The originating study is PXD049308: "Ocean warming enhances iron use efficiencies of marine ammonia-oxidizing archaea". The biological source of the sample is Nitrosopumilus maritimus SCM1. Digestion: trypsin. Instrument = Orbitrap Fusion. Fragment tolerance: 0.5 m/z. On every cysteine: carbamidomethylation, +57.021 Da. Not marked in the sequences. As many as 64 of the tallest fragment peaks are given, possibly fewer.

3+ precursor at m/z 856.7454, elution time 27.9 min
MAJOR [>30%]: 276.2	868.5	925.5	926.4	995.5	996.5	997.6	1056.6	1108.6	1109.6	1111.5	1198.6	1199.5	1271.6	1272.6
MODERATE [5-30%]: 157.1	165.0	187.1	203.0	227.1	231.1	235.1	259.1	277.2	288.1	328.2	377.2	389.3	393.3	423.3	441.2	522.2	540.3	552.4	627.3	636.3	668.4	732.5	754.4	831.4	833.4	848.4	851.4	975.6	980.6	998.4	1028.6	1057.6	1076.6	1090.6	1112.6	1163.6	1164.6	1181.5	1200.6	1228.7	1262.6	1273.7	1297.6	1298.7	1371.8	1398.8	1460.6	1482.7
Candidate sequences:
* FQTYKPETIYVSDAGNSDYLEK: 98%
PTMs: none
Elemental formula: C116H170N26O40
Theoretical neutral mass: 2567.2068 Da
Precursor error: +3.0 ppm
Matched intensity: 62%
Protein's organism: Nitrosopumilus maritimus
Neutral mass: 2567.214 Da
Matched peaks:
389.3: y_3
552.4: y_4
754.4: y_6
868.5: y_7
925.5: y_8
996.5: y_9
1111.5: y_10
1198.6: y_11
1297.6: y_12
1460.6: y_13
377.2: b_3
540.3: b_4
668.4: b_5
995.5: b_8
1108.6: b_9
1271.6: b_10
636.3: b_10^2
1181.5: y_11-17
522.2: b_4-18
259.1: b_2-17 or y_2-17
276.2: y_2 or b_2
1090.6: b_9-18 or b_19^2
926.4: y_8+i
997.6: y_9+i
1109.6: b_9+i
1112.6: y_10+i
1199.5: y_11+i
1272.6: b_10+i